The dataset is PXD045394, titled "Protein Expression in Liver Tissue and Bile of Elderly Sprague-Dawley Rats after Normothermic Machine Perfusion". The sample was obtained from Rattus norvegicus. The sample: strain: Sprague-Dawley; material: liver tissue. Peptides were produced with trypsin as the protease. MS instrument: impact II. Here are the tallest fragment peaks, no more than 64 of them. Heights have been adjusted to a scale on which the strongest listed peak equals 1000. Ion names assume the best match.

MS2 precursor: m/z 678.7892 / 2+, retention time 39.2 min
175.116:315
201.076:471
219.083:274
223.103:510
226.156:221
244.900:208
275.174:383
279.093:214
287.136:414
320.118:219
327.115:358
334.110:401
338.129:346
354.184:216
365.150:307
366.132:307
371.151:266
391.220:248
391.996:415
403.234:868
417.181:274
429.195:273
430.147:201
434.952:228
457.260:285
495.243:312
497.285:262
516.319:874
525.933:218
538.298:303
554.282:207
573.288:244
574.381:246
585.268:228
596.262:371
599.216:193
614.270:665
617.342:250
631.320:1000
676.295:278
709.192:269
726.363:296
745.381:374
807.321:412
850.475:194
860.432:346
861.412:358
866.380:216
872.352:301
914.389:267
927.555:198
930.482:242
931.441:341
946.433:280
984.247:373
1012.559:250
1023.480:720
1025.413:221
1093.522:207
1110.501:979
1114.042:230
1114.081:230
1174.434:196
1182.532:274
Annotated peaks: 175.116 -> y1+ +R | 403.234 -> y3+ +VE | 516.319 -> y4+ +L | 745.381 -> y6+ +ND | 860.432 -> y7+ +D | 1023.480 -> y8+ +Y | 1110.501 -> y9+ +S | 334.110 -> b3+ +MDS | 287.136 -> y2-NH3+ | 219.083 -> a2+ | 366.132 -> internal DSY
Ranking:
- MDSYDNDLVER (prob. 99%)
Modifications: none; Chemical formula: C55H85N15O23S; Calculated monoisotopic mass: 1355.5663 Da; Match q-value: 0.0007; Measured neutral mass: 1355.564 Da